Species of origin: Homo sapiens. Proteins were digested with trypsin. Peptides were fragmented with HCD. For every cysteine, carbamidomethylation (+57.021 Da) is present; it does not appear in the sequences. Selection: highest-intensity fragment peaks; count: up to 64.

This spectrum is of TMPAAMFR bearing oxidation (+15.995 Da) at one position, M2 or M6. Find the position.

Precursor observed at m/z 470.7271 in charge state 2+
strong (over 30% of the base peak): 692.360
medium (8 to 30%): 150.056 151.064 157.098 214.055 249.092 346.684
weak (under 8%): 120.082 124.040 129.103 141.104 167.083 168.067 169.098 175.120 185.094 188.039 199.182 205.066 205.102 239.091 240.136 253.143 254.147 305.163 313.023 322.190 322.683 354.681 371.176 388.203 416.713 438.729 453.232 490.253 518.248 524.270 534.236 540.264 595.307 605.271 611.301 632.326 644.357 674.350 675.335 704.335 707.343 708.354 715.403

The site is M2: TM(ox)PAAMFR. b2 at 249.092, y6++ at 346.684 and y6 at 692.360: consistent with M2, not with M6.

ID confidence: very strong
Peak identities:
imm F: 120.08
int. PA-CO: 141.10
int. PA: 169.10
y1: 175.12
b2-CH4SO: 185.09
int. PAA: 240.14
b2: 249.09
y2-NH3: 305.16
y2: 322.19
y6++: 346.68
int. PAAM: 371.18
precursor-CH4SO++: 438.73
y3: 453.23
int. PAAMF: 518.25
y4: 524.27
y5: 595.31
y6-NH3: 675.34
y6: 692.36